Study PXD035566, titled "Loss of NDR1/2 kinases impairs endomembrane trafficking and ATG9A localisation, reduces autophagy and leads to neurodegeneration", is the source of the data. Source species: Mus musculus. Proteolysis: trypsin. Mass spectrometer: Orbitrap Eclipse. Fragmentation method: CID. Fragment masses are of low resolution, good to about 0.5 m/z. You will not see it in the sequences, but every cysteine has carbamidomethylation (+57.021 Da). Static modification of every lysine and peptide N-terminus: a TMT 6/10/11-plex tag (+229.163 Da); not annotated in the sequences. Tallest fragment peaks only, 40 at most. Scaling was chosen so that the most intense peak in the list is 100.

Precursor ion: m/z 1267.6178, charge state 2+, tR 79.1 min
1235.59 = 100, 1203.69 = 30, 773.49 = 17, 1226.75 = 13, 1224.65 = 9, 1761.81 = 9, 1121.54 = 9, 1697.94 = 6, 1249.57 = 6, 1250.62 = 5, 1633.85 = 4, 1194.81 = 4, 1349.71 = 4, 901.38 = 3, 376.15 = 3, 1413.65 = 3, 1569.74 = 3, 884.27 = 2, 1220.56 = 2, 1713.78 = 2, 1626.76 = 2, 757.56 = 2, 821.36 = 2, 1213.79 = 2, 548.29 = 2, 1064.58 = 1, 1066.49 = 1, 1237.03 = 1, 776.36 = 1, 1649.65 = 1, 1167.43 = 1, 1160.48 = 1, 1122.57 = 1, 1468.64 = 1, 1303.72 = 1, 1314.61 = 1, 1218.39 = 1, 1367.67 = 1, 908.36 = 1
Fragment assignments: y1 at 376.15 | y3 at 548.29 | y5 at 773.49 | b5 at 821.36 | y6 at 901.38 | b6 at 908.36 | y7 at 1064.58 | b8 at 1066.49 | y8 at 1121.54 | y8 isotope at 1122.57 | y9-17 at 1203.69 | y9 at 1220.56 | b10 at 1314.61 | y10-18 at 1349.71 | b11 at 1413.65 | y12 at 1569.74 | b13 at 1633.85 | y14 at 1713.78 | b14 at 1761.81
Candidate: ALM(ox)MESGTTM(ox)VGYQPQGDK
Estimated confidence: 55%
Competing matches: ALMM(ox)ESGTTM(ox)VGYQPQGDK, probability 45%
These differ only in where the modification sits.
Protein match: Glutamate decarboxylase 1 (Gad1, P48318)
Protein positions: 543-561
Taxon: Mus musculus
Measured neutral mass: 2533.221 Da